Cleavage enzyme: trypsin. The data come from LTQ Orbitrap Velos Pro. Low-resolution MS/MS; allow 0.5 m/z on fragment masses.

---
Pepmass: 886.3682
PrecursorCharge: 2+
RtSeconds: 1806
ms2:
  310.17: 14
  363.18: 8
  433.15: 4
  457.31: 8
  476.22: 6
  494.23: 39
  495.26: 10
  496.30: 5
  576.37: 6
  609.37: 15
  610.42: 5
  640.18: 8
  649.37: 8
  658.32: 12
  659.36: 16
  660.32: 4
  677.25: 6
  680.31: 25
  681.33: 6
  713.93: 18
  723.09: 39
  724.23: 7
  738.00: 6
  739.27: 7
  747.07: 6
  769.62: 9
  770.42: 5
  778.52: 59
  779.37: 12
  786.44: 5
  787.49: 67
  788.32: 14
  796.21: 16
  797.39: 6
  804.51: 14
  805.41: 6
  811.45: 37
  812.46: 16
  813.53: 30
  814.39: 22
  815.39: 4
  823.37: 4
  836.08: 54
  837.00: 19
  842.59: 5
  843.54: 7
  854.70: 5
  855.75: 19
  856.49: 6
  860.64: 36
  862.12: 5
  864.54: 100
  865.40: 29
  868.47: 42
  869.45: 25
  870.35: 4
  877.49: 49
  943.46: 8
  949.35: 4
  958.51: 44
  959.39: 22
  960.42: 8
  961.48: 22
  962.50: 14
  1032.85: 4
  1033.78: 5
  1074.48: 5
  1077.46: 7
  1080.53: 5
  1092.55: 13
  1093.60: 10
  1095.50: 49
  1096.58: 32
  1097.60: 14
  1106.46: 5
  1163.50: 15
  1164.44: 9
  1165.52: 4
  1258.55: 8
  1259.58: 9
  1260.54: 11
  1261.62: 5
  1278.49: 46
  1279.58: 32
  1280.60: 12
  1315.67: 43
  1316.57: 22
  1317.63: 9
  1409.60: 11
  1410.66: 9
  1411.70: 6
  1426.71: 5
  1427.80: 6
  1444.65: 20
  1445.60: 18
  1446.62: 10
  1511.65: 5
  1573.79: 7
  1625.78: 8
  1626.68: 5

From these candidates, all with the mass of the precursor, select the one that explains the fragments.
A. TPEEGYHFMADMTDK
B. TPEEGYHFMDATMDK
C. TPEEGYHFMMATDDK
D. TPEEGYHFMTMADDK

TPEEGYHFMADMTDK, candidate A. b and y ions matched to peaks: 26 for A, 22 for B, 19 for C and 19 for D.

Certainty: confident
Fragment ions: b3-H2O 310.17 | y3 363.18 | b4 457.31 | y4-H2O 476.22 | y4 494.23 | y4 M+1 495.26 | y5 609.37 | y5 M+1 610.42 | a6 649.37 | y11^2+ 658.32 | b6-H2O 659.36 | b6 677.25 | y6 680.31 | y6 M+1 681.33 | y12-H2O^2+ 713.93 | y12^2+ 723.09 | y13-H2O^2+ 778.52 | a7 786.44 | y13^2+ 787.49 | y7 811.45 | y7 M+1 812.46 | b14^2+ 813.53 | b7 814.39 | b7 M+1 815.39 | y14^2+ 836.08 | prec-H2O^2+ 877.49 | b8-H2O 943.46 | y8 958.51 | y8 M+1 959.39 | b8 961.48 | b8 M+1 962.50 | b9-H2O 1074.48 | y9-H2O 1077.46 | b9 1092.55 | b9 M+1 1093.60 | y9 1095.50 | y9 M+1 1096.58 | b10 1163.50 | b10 M+1 1164.44 | y10 1258.55 | b11-H2O 1260.54 | b11-H2O M+1 1261.62 | b11 1278.49 | b11 M+1 1279.58 | y11 1315.67 | y11 M+1 1316.57 | b12 1409.60 | b12 M+1 1410.66 | y12-H2O 1426.71 | y12 1444.65 | y12 M+1 1445.60 | y13 1573.79 | b14 1625.78 | b14 M+1 1626.68